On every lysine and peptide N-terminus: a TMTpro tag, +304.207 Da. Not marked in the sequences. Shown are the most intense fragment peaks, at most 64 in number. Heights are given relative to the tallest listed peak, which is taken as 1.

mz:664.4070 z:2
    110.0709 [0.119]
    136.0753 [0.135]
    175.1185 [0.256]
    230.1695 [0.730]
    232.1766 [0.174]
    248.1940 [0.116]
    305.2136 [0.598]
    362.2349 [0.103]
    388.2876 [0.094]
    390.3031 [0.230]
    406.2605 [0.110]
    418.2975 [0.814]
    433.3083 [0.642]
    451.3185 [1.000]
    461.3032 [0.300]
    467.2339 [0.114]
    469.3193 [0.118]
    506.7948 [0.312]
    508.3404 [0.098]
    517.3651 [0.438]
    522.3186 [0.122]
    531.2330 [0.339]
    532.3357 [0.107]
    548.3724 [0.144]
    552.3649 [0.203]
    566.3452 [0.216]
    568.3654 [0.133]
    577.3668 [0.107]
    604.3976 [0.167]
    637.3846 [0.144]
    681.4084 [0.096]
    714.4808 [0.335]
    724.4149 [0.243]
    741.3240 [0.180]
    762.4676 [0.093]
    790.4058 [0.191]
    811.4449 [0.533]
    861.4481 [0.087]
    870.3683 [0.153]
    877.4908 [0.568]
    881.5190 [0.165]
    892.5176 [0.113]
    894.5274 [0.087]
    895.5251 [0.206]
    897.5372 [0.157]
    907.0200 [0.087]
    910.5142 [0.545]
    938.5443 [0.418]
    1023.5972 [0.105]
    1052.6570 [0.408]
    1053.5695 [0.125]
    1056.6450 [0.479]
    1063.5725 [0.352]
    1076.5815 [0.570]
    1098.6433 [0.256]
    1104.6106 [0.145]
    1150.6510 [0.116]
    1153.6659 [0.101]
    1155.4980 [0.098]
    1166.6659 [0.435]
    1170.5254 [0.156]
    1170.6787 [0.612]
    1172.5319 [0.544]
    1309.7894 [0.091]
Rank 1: LVSSADK (prob. 99%)
Mods: only the fixed ones
Elemental formula: C46[13C]14H104N10[15N]4O18
Monoisotopic mass: 1326.8004 Da
Precursor mass error: -0.7 ppm
Share of listed intensity explained: 37%
Cleavages seen: 6 of 6
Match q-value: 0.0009
From protein: Transmembrane and coiled-coil domain protein 3 (Tmcc3, Q8R310)
Protein's organism: Mus musculus
Stretches of unproven order: none
Ions assigned:
y1	451.3185
y2	566.3452
y3	637.3846
y4	724.4149
y5	811.4449
y6	910.5142
b1	418.2975
b2	517.3651
b3	604.3976
b5	762.4676
b6	877.4908
y1-H2O	433.3083
a1	390.3031
intact tag	305.2136

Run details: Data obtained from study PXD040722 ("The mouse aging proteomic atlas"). The material is from Mus musculus. Experimental condition: strain: C57BL/6J; genotype: wild type; mixed in run: ages 6, 15, 24 and 30 months. Digestion enzyme: trypsin. The mass spectrometer used for acquisition was Orbitrap Fusion Lumos.